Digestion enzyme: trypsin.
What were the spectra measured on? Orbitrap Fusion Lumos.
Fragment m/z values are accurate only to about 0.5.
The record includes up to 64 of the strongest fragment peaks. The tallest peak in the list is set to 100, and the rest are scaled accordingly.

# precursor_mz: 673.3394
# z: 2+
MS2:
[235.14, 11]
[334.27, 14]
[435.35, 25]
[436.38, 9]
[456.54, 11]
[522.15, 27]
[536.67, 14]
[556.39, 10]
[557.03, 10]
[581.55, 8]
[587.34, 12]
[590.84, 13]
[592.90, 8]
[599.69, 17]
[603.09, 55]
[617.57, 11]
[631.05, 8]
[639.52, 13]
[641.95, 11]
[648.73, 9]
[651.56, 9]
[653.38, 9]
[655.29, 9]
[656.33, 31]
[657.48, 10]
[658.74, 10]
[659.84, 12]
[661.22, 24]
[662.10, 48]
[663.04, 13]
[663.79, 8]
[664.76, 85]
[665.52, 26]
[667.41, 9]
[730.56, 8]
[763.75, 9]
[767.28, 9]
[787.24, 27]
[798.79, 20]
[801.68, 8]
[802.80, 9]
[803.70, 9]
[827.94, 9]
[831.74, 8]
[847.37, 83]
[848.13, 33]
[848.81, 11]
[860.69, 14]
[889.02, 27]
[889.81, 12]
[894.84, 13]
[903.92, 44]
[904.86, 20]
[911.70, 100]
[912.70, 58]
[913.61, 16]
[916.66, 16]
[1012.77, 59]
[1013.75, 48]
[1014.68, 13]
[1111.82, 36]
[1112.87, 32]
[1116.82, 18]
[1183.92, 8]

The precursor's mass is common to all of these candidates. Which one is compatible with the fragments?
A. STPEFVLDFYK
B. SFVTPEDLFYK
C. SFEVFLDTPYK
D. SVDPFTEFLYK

B, which is SFVTPEDLFYK. Matched ions (b and y): 2 for A, 10 for B, 3 for C and 0 for D.

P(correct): 95%
Marked peaks: {"y7+": 911.70, "p-H2O++": 664.76, "y8+": 1012.77, "y7+ M+1": 912.70, "y8+ M+1": 1013.75, "y9+": 1111.82, "y9+ M+1": 1112.87, "b4+": 435.35, "b3+": 334.27, "b2+": 235.14, "y7++": 456.54, "b4+ M+1": 436.38}